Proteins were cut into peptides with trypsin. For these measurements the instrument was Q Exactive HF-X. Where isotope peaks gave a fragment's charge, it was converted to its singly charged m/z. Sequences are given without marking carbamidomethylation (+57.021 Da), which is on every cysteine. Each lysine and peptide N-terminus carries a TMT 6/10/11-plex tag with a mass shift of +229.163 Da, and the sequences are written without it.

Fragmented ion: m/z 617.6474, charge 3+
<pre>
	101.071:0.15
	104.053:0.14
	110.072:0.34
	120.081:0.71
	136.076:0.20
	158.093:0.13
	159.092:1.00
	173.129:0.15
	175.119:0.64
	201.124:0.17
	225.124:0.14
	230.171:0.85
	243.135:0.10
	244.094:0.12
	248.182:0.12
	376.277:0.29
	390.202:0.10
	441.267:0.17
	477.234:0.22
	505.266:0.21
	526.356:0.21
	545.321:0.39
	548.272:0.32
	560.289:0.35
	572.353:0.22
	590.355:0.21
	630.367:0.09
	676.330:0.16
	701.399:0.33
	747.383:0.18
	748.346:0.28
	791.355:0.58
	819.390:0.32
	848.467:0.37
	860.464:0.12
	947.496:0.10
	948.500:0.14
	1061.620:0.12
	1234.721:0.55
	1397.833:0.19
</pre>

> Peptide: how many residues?
The peptide is 14 residues long.

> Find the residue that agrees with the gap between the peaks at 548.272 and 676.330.
The spacing of 128.058 matches glutamine (Q), whose residue mass is 128.059.

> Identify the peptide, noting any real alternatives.
CSAQDLSISDWLAR
ID confidence: near certain, 99%
Not ruled out: none close

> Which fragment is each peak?
175.119 (y1), 545.321 (y4), 747.383 (y6), 860.464 (y7), 947.496 (y8), 390.202 (b1), 477.234 (b2), 548.272 (b3), 676.330 (b4), 791.355 (b5), 158.093 (y1-NH3), 101.071 (imm. Q), 159.092 (imm. W), 230.171 (intact tag)

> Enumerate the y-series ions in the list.
y1, y4, y6, y7 and y8.

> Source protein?
Rho GTPase-activating protein 21 (ARHGAP21, Q5T5U3), residues 1842 to 1855.

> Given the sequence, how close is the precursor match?
The m/z calculates to 617.6471, so the error is +0.4 ppm.